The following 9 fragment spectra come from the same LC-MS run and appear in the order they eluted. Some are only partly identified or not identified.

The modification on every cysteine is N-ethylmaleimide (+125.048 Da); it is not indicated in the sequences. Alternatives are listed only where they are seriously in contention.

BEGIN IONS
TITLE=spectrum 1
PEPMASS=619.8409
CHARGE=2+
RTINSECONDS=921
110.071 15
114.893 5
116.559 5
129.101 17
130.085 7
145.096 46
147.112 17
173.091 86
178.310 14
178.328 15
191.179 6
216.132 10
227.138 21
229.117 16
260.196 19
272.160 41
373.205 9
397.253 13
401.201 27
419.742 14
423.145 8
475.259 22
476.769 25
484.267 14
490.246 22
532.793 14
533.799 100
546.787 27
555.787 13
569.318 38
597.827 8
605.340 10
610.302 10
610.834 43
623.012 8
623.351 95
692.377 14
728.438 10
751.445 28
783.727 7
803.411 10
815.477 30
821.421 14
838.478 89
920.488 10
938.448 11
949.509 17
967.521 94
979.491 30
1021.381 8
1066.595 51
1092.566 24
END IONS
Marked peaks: 147.112 = y_1 +K, 260.196 = y_2 +L, 397.253 = y_3 +H, 623.351 = y_5 +PE, 751.445 = y_6 +K, 838.478 = y_7 +S, 419.742 = y_7++, 967.521 = y_8 +E, 484.267 = y_8++, 1066.595 = y_9 +V, 533.799 = y_9++, 569.318 = y_10++ +A, 173.091 = b_2 +TA, 272.160 = b_3 +V, 401.201 = b_4 +E, 979.491 = b_9, 490.246 = b_9++, 1092.566 = b_10 +L, 546.787 = b_10++, 129.101 = y_1-H2O, 130.085 = y_1-NH3, 605.340 = y_5-H2O, 949.509 = y_8-H2O, 475.259 = y_8-H2O++, 145.096 = a_2, 373.205 = a_4, 610.834 = p-H2O++, 216.132 = internal-SK, 229.117 = internal-VE, 110.071 = imm. H
Assignment: TAVESKPEHLK (0.50); else TAVESKPEHIK (0.50)

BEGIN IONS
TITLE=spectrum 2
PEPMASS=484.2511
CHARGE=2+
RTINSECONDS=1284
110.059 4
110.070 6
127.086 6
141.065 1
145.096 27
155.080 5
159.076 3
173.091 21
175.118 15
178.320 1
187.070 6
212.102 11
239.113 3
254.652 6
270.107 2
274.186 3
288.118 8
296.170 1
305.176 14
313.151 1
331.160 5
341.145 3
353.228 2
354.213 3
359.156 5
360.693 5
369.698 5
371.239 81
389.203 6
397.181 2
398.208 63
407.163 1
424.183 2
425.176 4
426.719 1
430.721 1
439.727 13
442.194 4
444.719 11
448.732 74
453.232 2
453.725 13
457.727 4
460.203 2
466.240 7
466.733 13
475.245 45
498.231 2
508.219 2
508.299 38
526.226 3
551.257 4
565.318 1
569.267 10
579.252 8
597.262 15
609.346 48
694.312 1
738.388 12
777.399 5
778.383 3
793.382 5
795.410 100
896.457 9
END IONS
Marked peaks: 175.118 = y_1 +R, 274.186 = y_2 +V, 371.239 = y_3 +P, 508.299 = y_4 +H, 254.652 = y_4++, 609.346 = y_5 +T, 305.176 = y_5++, 738.388 = y_6 +E, 369.698 = y_6++, 795.410 = y_7 +G, 398.208 = y_7++, 896.457 = y_8 +T, 448.732 = y_8++, 173.091 = b_2 +AT, 359.156 = b_4 +GE, 460.203 = b_5 +T, 597.262 = b_6 +H, 694.312 = b_7 +P, 793.382 = b_8 +V, 353.228 = y_3-H2O, 354.213 = y_3-NH3, 296.170 = y_5-H2O++, 360.693 = y_6-H2O++, 777.399 = y_7-H2O, 778.383 = y_7-NH3, 389.203 = y_7-H2O++, 439.727 = y_8-H2O++, 155.080 = b_2-H2O, 212.102 = b_3-H2O, 341.145 = b_4-H2O, 442.194 = b_5-H2O, 579.252 = b_6-H2O, 145.096 = a_2, 331.160 = a_4, 569.267 = a_6, 475.245 = p-H2O++, 141.065 = internal-TG-H2O, 159.076 = internal-TG, 187.070 = internal-GE, 239.113 = internal-TH, 270.107 = internal-TGE-H2O, 288.118 = internal-TGE, 425.176 = internal-GETH, 110.070 = imm. H
Assignment: ATGETHPVR (0.99)
Modifications: none; Calculated mass: 966.4883 Da

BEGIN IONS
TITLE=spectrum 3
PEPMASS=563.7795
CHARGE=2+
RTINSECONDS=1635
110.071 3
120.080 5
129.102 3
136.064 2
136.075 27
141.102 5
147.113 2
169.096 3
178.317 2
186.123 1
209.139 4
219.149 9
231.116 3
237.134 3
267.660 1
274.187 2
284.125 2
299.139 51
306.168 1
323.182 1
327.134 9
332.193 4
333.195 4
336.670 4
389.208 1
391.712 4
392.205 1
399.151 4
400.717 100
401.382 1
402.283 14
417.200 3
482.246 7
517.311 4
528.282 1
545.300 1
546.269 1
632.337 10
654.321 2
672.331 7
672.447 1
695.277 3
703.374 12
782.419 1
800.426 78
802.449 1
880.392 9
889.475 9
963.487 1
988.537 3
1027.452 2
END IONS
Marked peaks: 147.113 = y_1 +K, 402.283 = y_3 +VR, 517.311 = y_4 +D, 632.337 = y_5 +D, 703.374 = y_6 +A, 800.426 = y_7 +P, 400.717 = y_7++, 963.487 = y_8 +Y, 482.246 = y_8++, 327.134 = b_2 +YY, 129.102 = y_1-H2O, 782.419 = y_7-H2O, 391.712 = y_7-H2O++, 392.205 = y_7-NH3++, 299.139 = a_2, 141.102 = internal-PA-CO, 169.096 = internal-PA, 284.125 = internal-PAD, 399.151 = internal-PADD, 654.321 = internal-PADDVR, 136.075 = imm. Y
Assignment: YYPADDVRK (0.99)
Modifications: none; Calculated mass: 1125.5455 Da

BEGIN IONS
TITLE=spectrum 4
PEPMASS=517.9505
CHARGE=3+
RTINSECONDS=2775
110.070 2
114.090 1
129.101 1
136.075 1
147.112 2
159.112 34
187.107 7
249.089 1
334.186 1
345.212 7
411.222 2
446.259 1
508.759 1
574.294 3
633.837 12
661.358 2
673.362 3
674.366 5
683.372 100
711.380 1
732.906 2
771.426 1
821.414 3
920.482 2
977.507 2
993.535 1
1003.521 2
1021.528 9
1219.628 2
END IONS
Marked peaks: 147.112 = y_1 +K, 345.212 = y_3 +PT, 446.259 = y_4 +T, 674.366 = y_6 +EV, 771.426 = y_7 +P, 633.837 = y_11++, 683.372 = y_12++ +V, 732.906 = y_13++ +V, 187.107 = b_2 +SV, 129.101 = y_1-H2O, 159.112 = a_2
Assignment: SVVD(-18.01)EIRPEVTPTK (0.55); else SVVDE(-18.01)IRPEVTPTK (0.30); else something else (0.15)

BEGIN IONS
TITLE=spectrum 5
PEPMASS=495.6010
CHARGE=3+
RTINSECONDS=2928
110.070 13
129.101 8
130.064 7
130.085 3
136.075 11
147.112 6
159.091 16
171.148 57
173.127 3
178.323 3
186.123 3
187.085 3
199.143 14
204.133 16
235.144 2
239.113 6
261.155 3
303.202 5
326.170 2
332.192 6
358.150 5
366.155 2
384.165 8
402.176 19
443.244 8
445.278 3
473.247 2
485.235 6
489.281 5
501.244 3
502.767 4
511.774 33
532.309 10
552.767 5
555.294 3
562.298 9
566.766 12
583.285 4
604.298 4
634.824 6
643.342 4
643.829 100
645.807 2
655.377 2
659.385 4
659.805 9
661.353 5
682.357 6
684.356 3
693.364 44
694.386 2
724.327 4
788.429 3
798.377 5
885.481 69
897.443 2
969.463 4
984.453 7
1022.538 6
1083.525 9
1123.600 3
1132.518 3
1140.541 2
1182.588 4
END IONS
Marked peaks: 147.112 = y_1 +K, 204.133 = y_2 +G, 303.202 = y_3 +V, 489.281 = y_4 +W, 659.385 = y_6 +VA, 788.429 = y_7 +E, 885.481 = y_8 +P, 443.244 = y_8++, 1022.538 = y_9 +H, 511.774 = y_9++, 562.298 = y_10++ +T, 643.829 = y_11++ +Y, 693.364 = y_12++ +V, 199.143 = b_2 +VV, 1182.588 = b_10, 129.101 = y_1-H2O, 130.085 = y_1-NH3, 186.123 = y_2-H2O, 502.767 = y_9-H2O++, 634.824 = y_11-H2O++, 684.356 = y_12-H2O++, 171.148 = a_2, 239.113 = internal-TH, 326.170 = internal-PEV, 384.165 = internal-YTH-H2O, 402.176 = internal-YTH, 501.244 = internal-VYTH, 583.285 = internal-PEVAW, 682.357 = internal-PEVAWV, 110.070 = imm. H, 136.075 = imm. Y, 159.091 = imm. W
Assignment: VVYTHPEVAWVGK (0.99)
Modifications: none; Calculated mass: 1483.7823 Da

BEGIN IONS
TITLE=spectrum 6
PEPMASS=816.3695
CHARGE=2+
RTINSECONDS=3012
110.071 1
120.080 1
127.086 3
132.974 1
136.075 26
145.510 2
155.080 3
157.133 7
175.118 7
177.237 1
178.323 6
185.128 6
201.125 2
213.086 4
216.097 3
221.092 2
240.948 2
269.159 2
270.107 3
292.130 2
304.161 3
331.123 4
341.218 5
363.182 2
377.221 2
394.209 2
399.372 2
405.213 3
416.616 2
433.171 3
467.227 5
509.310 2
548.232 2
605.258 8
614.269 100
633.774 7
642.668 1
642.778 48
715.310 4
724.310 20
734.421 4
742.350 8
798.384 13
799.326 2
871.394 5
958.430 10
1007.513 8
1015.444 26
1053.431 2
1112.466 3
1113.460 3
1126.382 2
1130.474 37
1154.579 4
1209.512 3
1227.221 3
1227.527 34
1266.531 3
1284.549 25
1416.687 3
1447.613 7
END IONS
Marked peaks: 175.118 = y_1 +R, 304.161 = y_2 +E, 467.227 = y_3 +Y, 742.350 = y_5 +QF, 871.394 = y_6 +E, 958.430 = y_7 +S, 1015.444 = y_8 +G, 1130.474 = y_9 +N(+0.98), 1227.527 = y_10 +P, 614.269 = y_10++, 1284.549 = y_11 +G, 642.778 = y_11++, 1447.613 = y_12 +Y, 724.310 = y_12++, 185.128 = b_2 +LA, 405.213 = b_4 +YG, 1112.466 = y_9-H2O, 1209.512 = y_10-H2O, 605.258 = y_10-H2O++, 1266.531 = y_11-H2O, 633.774 = y_11-H2O++, 715.310 = y_12-H2O++, 157.133 = a_2, 377.221 = a_4, 127.086 = internal-GP-CO, 155.080 = internal-GP, 213.086 = internal-PN(+0.98), 221.092 = internal-YG, 270.107 = internal-GPN(+0.98), 292.130 = internal-AYG, 433.171 = internal-YGPN(+0.98), 120.080 = imm. F, 136.075 = imm. Y, 1113.460 = y_9-H2O iso1
Assignment: LAYGPN(+0.98)GSEQFYER (0.99)
Modifications: deamidation on N6; Calculated mass: 1630.7264 Da

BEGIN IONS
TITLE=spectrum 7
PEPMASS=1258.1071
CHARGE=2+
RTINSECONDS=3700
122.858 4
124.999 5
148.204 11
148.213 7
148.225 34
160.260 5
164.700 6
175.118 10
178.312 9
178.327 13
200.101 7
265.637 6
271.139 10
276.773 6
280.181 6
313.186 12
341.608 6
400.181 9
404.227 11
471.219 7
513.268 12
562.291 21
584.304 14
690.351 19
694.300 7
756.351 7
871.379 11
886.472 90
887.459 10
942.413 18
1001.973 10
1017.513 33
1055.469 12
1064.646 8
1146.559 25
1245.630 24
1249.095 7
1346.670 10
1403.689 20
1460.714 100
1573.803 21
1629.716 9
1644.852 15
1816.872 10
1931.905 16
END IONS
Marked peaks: 175.118 = y_1 +R, 404.227 = y_4 +SAA, 562.291 = y_6 +GT, 690.351 = y_7 +Q, 886.472 = y_9 +PV, 1017.513 = y_10 +M, 1146.559 = y_11 +E, 1245.630 = y_12 +V, 1346.670 = y_13 +T, 1403.689 = y_14 +G, 1460.714 = y_15 +G, 1573.803 = y_16 +I, 1644.852 = y_17 +A, 1816.872 = y_19 +GD, 1931.905 = y_20 +N(+0.98), 1001.973 = y_21++ +A, 200.101 = b_3 +AGA, 313.186 = b_4 +I, 513.268 = b_6 +AE, 584.304 = b_7 +A, 756.351 = b_9 +N(+0.98)G, 871.379 = b_10 +D, 942.413 = b_11 +A, 1629.716 = b_18, 1249.095 = p-H2O++
Assignment: AGAIAEAN(+0.98)GDAIGGTVEMPVQGTSAAR (0.98)
Modifications: deamidation on N8; Calculated mass: 2514.2020 Da

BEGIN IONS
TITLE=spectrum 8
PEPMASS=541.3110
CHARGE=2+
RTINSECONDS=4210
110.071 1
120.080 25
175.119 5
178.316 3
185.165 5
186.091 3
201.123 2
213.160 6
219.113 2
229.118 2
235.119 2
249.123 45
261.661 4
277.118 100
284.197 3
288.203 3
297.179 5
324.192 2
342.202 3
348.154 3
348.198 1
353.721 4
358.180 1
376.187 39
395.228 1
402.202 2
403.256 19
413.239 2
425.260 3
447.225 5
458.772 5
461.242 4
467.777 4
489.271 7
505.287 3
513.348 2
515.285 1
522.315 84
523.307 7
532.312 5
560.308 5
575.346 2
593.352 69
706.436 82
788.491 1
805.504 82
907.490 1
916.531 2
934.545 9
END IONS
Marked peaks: 175.119 = y_1 +R, 288.203 = y_2 +L, 425.260 = y_3 +H, 522.315 = y_4 +P, 261.661 = y_4++, 593.352 = y_5 +A, 297.179 = y_5++, 706.436 = y_6 +L, 353.721 = y_6++, 805.504 = y_7 +V, 403.256 = y_7++, 934.545 = y_8 +E, 467.777 = y_8++, 277.118 = b_2 +FE, 376.187 = b_3 +V, 489.271 = b_4 +L, 560.308 = b_5 +A, 505.287 = y_4-NH3, 916.531 = y_8-H2O, 458.772 = y_8-H2O++, 358.180 = b_3-H2O, 249.123 = a_2, 532.312 = a_5, 185.165 = internal-VL-CO, 201.123 = internal-EV-CO, 213.160 = internal-VL, 229.118 = internal-EV, 235.119 = internal-PH, 284.197 = internal-VLA, 324.192 = internal-EVL-H2O, 342.202 = internal-EVL, 413.239 = internal-EVLA, 110.071 = imm. H, 120.080 = imm. F
Assignment: FEVLAPHLR (0.99)
Modifications: none; Calculated mass: 1080.6080 Da

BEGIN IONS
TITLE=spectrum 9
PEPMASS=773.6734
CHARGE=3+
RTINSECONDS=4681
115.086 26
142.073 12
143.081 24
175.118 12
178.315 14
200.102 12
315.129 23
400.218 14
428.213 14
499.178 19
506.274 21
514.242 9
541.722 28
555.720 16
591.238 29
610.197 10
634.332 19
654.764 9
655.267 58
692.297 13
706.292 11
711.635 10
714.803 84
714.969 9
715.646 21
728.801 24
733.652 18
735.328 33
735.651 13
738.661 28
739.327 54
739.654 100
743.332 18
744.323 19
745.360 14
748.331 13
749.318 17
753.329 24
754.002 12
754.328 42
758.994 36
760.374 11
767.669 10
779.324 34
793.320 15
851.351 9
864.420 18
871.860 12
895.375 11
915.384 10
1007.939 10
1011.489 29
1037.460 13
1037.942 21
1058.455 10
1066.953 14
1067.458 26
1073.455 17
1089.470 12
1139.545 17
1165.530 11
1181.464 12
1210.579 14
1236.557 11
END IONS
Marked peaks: none
Assignment: no reliable match

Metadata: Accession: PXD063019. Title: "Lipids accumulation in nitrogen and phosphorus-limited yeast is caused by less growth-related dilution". Organisms in this study: Yarrowia lipolytica and Rhodotorula toruloides. Recorded for this sample: strain: IFO0880; material: cells; method: label-free data-dependent acquisition, Orbitrap Fusion Lumos. Protease for the digest: trypsin. The peptide ions were fragmented by HCD.